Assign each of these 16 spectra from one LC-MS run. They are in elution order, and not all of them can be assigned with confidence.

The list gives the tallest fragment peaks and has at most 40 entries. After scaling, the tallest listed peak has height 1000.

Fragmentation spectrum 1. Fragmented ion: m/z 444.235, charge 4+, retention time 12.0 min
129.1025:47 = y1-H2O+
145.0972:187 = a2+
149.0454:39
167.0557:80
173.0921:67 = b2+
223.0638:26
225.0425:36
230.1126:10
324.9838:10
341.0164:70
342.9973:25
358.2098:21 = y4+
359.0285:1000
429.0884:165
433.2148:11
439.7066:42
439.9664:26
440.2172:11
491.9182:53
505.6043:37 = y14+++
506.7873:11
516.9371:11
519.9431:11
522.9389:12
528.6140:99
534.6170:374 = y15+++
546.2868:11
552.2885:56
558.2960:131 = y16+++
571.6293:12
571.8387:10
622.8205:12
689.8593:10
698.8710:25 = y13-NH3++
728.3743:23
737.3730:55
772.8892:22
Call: TASTGTDRVRNEKPGGK
Match confidence: high, 90%
Other candidates: none in contention

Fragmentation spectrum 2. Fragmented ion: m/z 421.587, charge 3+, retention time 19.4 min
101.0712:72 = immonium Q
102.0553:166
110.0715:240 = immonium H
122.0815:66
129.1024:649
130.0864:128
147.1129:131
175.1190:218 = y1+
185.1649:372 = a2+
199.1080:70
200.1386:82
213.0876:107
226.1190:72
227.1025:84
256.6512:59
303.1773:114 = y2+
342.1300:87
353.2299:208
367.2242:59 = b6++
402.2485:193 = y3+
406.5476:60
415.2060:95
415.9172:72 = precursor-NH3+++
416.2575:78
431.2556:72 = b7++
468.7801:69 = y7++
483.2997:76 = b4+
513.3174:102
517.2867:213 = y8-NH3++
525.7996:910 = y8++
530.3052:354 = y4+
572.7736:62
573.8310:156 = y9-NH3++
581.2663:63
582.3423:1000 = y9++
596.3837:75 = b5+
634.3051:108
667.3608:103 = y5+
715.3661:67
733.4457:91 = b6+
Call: VLNRLHQVQR
Match confidence: very high, 99%
Other candidates: none in contention

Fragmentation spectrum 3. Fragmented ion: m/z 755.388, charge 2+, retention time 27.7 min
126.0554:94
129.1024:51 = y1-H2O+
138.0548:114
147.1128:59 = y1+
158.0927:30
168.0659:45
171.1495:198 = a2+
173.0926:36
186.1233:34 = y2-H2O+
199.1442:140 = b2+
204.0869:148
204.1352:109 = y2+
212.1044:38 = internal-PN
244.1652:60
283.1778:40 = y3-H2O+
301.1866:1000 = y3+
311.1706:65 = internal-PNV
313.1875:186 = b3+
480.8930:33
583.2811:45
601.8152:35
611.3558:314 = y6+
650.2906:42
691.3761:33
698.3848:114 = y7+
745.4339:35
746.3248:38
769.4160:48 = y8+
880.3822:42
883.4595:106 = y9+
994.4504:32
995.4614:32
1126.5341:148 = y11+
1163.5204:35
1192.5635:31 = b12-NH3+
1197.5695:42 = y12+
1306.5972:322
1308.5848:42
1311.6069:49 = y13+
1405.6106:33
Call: VVNAN(+0.98)QNASPNVPGK
Match confidence: low, 50%
Other candidates: VVNANQ(+0.98)NASPNVPGK [low, 45%]
The doubt is over which residue is modified.

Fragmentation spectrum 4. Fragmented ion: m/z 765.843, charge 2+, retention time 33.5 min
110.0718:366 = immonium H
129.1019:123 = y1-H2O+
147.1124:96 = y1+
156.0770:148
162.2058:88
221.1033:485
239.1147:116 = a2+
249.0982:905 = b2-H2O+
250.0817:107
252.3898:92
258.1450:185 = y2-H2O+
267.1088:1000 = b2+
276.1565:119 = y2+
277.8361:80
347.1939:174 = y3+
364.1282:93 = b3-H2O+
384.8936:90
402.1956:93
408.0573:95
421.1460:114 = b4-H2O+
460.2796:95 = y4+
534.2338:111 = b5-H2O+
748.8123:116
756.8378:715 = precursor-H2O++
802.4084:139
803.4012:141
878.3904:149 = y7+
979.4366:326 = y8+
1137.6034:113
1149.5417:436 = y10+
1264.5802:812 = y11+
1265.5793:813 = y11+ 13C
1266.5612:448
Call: EHN(+0.98)GLTC(+57.02)EELAEK
Match confidence: very high, 99%
Other candidates: none in contention

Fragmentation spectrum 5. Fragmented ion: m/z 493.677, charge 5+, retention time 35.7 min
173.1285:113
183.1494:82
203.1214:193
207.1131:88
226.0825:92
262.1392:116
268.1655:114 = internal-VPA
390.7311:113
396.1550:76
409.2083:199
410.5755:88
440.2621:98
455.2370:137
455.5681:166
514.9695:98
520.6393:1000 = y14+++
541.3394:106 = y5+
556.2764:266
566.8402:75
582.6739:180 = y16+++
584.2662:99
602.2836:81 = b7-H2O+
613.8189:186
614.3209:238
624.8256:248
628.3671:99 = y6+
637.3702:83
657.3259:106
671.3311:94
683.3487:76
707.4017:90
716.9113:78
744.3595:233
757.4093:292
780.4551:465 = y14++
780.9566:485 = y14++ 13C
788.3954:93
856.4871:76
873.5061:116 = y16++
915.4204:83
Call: TGSISSSVSVPAKPERRPSLPPSK
Match confidence: low, 60%
Other candidates: other [low, 40%]

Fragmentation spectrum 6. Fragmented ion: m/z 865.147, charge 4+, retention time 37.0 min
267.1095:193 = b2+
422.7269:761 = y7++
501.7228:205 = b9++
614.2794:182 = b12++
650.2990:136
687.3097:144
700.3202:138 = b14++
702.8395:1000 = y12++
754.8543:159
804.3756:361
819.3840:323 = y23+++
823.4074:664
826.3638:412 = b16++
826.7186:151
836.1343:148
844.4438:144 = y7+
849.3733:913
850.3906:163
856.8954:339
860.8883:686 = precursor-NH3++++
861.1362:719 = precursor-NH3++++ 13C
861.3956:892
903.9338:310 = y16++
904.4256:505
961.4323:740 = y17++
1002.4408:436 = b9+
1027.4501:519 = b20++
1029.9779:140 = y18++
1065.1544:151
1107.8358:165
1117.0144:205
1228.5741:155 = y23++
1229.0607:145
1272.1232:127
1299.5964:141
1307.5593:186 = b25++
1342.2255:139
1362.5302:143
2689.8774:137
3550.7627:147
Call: HESYRGNASPGAATHDSLSDYGPQDSRPTPMR
Match confidence: high, 90%
Other candidates: none in contention

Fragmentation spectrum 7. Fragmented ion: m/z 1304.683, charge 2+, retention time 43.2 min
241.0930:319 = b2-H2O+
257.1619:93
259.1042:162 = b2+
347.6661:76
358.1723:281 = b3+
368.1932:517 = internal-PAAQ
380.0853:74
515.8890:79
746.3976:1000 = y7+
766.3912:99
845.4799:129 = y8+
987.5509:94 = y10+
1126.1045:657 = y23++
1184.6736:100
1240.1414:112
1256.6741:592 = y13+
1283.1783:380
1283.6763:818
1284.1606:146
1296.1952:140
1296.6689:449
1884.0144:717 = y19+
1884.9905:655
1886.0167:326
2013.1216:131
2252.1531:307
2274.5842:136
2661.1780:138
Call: (+43.01)-SQVPAAQPTAETKPATAAVPTSQSVK
Match confidence: high, 90%
Other candidates: none in contention

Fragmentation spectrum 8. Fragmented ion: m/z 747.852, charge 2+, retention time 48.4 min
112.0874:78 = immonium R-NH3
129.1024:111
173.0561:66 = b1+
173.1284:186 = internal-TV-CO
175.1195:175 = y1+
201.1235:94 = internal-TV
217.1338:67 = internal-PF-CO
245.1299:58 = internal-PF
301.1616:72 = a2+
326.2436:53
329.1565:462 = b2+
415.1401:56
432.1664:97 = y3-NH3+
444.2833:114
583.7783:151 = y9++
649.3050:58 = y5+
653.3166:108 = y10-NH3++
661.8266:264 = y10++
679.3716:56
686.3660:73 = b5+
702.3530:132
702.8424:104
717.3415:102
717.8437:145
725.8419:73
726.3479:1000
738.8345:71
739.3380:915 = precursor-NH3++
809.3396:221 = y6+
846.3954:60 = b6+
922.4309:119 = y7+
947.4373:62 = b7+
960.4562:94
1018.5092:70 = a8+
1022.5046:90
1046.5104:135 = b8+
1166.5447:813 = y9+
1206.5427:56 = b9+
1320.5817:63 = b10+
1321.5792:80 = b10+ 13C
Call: (+43.01)-ERPFIC(+57.02)TVC(+57.02)NR
Match confidence: very high, 99%
Other candidates: none in contention

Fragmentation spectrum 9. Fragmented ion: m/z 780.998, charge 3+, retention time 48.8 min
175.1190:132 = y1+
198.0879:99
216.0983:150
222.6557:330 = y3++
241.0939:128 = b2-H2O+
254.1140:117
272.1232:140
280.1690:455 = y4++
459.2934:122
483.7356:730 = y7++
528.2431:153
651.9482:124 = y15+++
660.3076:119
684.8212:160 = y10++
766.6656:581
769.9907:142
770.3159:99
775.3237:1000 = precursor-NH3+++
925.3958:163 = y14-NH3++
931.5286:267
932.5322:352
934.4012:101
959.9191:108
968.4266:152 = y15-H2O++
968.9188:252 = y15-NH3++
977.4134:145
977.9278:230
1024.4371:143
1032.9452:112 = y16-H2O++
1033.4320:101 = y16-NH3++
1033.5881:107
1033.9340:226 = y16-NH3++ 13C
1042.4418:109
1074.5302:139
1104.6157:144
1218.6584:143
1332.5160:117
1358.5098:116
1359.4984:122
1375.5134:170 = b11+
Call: (+43.01)-SQESGYYDRMDYEDDRLR
Match confidence: high, 90%
Other candidates: none in contention

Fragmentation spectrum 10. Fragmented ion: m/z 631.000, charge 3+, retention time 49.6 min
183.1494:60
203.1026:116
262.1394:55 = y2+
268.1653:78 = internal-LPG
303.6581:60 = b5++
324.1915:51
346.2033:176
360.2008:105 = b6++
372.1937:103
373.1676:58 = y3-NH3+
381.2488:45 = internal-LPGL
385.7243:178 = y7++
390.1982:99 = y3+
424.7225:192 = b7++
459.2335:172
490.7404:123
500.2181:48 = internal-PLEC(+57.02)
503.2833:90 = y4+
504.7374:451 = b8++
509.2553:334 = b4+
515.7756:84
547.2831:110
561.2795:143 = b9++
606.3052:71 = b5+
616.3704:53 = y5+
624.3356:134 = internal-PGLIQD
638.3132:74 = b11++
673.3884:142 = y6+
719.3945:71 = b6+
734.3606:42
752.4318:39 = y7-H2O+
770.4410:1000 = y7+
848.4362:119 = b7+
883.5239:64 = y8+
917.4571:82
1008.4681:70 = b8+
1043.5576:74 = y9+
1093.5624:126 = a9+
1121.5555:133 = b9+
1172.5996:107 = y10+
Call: TNRHPLEC(+57.02)LPGLIQDK
Match confidence: very high, 99%
Other candidates: none in contention

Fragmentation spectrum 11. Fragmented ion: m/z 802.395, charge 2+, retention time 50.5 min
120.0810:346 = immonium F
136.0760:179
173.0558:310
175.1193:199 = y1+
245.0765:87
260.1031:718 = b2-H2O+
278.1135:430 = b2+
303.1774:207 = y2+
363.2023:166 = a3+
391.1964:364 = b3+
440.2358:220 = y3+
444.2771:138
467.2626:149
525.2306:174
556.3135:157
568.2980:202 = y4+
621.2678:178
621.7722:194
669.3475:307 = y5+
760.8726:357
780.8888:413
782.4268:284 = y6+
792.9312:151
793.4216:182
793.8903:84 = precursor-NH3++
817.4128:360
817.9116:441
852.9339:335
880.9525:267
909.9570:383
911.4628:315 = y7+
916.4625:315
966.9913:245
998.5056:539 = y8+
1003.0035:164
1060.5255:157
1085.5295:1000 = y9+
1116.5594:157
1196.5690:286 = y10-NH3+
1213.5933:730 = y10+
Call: (+43.01)-SFIQSSELTQHQR
Match confidence: very high, 99%
Other candidates: none in contention

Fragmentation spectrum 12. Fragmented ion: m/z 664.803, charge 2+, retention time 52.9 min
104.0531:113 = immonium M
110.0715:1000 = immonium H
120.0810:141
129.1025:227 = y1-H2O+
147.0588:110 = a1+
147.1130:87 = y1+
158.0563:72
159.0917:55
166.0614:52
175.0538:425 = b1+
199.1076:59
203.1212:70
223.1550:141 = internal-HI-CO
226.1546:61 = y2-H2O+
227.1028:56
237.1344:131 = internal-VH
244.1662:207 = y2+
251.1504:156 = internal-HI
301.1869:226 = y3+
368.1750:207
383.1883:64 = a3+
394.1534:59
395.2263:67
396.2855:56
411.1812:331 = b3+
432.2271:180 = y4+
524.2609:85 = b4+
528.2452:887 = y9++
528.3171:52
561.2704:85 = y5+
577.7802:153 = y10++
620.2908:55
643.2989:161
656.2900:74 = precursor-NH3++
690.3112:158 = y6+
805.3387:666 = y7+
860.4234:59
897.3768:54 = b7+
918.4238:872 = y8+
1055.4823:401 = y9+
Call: (+43.01)-MVHIDEEMGPK
Match confidence: very high, 99%
Other candidates: none in contention

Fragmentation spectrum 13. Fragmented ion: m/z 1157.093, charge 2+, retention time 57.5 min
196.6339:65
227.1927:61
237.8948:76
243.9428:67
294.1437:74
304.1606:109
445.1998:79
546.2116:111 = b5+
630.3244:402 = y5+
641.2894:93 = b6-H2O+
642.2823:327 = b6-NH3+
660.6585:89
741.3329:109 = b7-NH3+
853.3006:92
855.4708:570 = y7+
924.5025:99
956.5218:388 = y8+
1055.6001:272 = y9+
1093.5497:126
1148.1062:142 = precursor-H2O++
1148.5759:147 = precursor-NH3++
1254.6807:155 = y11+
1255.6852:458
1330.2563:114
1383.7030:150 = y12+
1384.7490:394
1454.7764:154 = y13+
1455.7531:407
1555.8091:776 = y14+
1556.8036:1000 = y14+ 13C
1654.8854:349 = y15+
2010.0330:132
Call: NTTNDLVTAEAQVTPKPWEAK
Match confidence: very high, 99%
Other candidates: none in contention

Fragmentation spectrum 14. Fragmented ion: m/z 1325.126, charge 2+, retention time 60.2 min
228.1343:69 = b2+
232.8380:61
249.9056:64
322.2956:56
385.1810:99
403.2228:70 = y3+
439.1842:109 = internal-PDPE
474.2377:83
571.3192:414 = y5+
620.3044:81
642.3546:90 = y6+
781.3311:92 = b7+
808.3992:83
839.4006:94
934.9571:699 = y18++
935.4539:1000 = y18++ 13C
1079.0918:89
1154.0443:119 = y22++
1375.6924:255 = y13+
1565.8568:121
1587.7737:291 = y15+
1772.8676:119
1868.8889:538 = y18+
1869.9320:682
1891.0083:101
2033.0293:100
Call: NLDPDPEPPSPDSPTETFAAPAEVR
Match confidence: high, 90%
Other candidates: none in contention

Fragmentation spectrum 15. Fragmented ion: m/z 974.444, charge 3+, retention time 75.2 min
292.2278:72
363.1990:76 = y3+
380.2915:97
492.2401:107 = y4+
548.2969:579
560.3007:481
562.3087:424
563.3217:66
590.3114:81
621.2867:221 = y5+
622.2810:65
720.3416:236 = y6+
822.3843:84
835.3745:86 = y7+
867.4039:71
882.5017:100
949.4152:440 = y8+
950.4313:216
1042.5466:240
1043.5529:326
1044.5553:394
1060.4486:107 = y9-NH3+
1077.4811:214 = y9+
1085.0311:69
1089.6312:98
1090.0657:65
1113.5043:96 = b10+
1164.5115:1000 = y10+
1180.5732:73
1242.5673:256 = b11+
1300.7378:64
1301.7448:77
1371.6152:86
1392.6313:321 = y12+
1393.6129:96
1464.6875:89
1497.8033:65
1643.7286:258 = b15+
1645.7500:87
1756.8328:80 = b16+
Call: VTAEDFVHDVEQSADISQNDVEETSR via the M+1 peak
Match confidence: high, 90%
Other candidates: none in contention

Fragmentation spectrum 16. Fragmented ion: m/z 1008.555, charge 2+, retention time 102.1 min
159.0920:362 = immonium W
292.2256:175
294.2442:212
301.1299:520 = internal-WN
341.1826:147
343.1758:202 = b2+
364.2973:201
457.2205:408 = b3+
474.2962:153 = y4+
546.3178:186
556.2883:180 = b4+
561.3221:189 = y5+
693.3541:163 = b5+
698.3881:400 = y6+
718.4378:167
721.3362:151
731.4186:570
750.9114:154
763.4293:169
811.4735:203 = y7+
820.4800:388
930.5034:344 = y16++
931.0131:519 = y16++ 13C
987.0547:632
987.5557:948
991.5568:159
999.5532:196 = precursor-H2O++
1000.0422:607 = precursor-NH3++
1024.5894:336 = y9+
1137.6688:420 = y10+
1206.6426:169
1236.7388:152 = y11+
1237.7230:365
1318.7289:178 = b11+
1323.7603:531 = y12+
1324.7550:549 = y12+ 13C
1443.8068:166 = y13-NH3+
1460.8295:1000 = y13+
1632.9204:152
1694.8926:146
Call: (+43.01)-IWNVHSVLNVLHSLVDK
Match confidence: very high, 99%
Other candidates: none in contention

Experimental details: This sample is of Homo sapiens origin. Sample details: strain: U2OS; treatment: hydroxyurea; time: 24 h; extract: His10-SUMO-2 conjugate purification (denaturing). The digesting enzyme was trypsin. The method of fragmentation was HCD.